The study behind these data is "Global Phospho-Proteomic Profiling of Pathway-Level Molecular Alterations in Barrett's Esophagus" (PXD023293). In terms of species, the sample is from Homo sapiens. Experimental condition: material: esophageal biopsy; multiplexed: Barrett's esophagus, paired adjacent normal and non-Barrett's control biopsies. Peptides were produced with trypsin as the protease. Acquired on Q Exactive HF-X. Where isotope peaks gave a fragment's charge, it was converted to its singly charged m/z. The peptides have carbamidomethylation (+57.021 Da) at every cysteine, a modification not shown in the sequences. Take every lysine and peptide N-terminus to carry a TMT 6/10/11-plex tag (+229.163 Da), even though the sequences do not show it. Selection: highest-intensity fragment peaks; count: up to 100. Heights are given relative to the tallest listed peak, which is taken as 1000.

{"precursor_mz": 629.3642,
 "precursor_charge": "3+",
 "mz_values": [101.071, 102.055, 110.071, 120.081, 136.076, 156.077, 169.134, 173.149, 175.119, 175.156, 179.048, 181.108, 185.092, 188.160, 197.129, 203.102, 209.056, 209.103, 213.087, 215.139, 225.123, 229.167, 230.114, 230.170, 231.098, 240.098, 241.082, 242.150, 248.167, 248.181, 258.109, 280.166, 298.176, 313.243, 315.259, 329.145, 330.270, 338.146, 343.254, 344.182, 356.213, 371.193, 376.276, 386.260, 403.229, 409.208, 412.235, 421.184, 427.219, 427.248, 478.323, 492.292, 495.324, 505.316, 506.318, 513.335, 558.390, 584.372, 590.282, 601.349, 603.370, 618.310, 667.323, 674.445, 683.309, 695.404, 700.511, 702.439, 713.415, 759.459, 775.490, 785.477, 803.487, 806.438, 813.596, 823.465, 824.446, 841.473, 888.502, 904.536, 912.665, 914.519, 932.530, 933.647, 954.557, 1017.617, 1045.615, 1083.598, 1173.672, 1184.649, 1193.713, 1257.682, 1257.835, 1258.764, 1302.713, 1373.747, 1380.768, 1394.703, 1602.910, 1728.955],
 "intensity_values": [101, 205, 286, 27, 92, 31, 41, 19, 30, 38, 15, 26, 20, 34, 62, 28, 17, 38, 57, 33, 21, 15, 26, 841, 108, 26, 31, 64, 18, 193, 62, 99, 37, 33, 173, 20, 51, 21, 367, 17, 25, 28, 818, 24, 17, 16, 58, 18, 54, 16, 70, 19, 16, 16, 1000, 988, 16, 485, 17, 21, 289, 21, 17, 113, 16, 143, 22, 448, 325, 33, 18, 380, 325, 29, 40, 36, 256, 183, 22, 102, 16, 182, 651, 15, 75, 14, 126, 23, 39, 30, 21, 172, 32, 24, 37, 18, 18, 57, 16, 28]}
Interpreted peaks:
- 376.276: y1
- 513.335: y2
- 584.372: y3
- 713.415: y4
- 841.473: y5
- 954.557: y6
- 1083.598: y7
- 1184.649: y8
- 1380.768: y10
- 343.254: b1
- 506.318: b2
- 603.370: b3
- 702.439: b4
- 803.487: b5
- 932.530: b6
- 1045.615: b7
- 1173.672: b8
- 1302.713: b9
- 1373.747: b10
- 495.324: y2-H2O
- 695.404: y4-H2O
- 823.465: y5-H2O
- 824.446: y5-NH3
- 412.235: y5-H2O²⁺
- 785.477: b5-H2O
- 914.519: b6-H2O
- 315.259: a1
- 478.323: a2
- 674.445: a4
- 775.490: a5
- 904.536: a6
- 1017.617: a7
- 169.134: int(PV-CO)
- 181.108: int(AH-CO)
- 197.129: int(PV)
- 203.102: int(TE-CO)
- 209.103: int(AH)
- 213.087: int(TE-H2O)
- 230.114: int(QE-CO)
- 231.098: int(TE)
- 240.098: int(QE-H2O)
- 242.150: int(IQ)
- 258.109: int(QE)
- 280.166: int(PVT-H2O)
- 298.176: int(PVT)
- 329.145: int(QEA)
- 338.146: int(EAH)
- 344.182: int(TEI)
- 371.193: int(EIQ)
- 427.219: int(PVTE)
- 101.071: imm Q
- 102.055: imm E
- 110.071: imm H
- 136.076: imm Y
- 230.170: intact tag
Best hit: IYPVTEIQEAHK
Estimated probability: 99%
Modifications: only the fixed ones
Bond coverage: 11 of 11
From protein: Quinone oxidoreductase PIG3 (TP53I3, Q53FA7)
Species: Homo sapiens
Stretches of unproven order: none